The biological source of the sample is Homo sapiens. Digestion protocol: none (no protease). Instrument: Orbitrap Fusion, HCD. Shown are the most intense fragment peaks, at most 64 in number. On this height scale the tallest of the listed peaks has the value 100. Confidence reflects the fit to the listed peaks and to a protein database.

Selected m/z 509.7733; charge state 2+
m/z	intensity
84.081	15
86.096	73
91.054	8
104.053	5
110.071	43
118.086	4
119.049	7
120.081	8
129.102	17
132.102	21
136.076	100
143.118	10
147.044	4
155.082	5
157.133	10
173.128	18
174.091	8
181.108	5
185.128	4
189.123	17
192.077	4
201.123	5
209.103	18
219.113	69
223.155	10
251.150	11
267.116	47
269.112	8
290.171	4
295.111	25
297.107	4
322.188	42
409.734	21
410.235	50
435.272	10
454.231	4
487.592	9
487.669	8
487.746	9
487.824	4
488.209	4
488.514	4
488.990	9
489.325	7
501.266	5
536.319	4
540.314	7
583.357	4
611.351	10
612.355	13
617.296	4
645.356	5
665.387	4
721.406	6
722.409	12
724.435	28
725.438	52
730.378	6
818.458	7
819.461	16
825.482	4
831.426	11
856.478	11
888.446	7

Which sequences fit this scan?
YMIAHITGL
Certainty: high
Close rivals: none found

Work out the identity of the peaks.
136.076,Y immonium
86.096,L/I immonium
267.116,a2
110.071,H immonium
322.188,int(IAH)
724.435,y7
295.111,b2
132.102,y1
189.123,y2
435.272,int(IAHI)
611.351,y6
540.314,y5
104.053,M immonium
290.171,y3

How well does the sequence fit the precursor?
The m/z should be 509.7731 in theory, so the error is +0.3 ppm.

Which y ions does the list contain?
y1, y2, y3, y5, y6 and y7.

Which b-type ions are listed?
b2.

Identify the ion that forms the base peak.
At m/z 136.076: Y immonium, corresponding to the immonium ion of tyrosine.